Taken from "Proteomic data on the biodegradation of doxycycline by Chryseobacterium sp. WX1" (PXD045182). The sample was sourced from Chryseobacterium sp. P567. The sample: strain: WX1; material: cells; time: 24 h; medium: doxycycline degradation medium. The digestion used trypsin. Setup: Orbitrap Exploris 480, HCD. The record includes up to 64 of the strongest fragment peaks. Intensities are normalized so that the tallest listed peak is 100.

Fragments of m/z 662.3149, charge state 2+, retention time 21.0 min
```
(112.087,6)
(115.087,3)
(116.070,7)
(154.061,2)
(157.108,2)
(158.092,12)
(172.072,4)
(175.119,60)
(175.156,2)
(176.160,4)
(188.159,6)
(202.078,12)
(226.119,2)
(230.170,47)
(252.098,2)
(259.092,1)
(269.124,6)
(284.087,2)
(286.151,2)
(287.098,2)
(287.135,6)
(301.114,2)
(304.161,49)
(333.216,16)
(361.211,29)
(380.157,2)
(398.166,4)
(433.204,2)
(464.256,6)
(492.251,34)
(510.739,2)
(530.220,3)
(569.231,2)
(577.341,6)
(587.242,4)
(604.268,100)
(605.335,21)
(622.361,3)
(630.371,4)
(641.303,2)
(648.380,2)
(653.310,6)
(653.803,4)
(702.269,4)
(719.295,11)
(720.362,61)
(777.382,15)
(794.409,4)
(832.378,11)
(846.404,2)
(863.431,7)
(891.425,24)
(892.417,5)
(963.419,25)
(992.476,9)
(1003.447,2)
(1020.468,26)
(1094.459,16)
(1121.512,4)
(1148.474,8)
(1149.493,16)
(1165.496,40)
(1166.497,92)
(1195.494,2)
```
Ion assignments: y5 at 604.268; b4 at 720.362; y1 at 175.119; y2 at 304.161; whole tag at 230.170; b2 at 492.251; b1 at 361.211; b7 at 1020.468; y8 at 963.419; b6 at 891.425; b3 at 605.335; a1 at 333.216; b5 at 777.382; y1-NH3 at 158.092; y6 at 719.295; y7 at 832.378; a7 at 992.476; a6 at 863.431; imm. R-NH3 at 112.087; y2-NH3 at 287.135; a2 at 464.256; p-H2O++ at 653.310; a3 at 577.341; p-NH3++ at 653.803; int. GN at 172.072; y6-NH3 at 702.269; y5-NH3 at 587.242; y4-NH3 at 530.220; int. GNE at 301.114; y1-H2O at 157.108; y3 at 433.204; int. N[Deamidated]GN at 287.098; y2-H2O at 286.151; b7-NH3 at 1003.447; int. EE at 259.092
Potential peptides:
1. [TMT6plex]-MMIN[Deamidated]GNEER, confident
Formula: C50[13C]4H91N14[15N]O19S2
Theoretical neutral mass: 1322.6162 Da
Precursor mass error: -0.7 ppm
Matched intensity: 71%
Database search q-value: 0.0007
Neutral mass: 1322.615 Da
Stretches of unproven order: none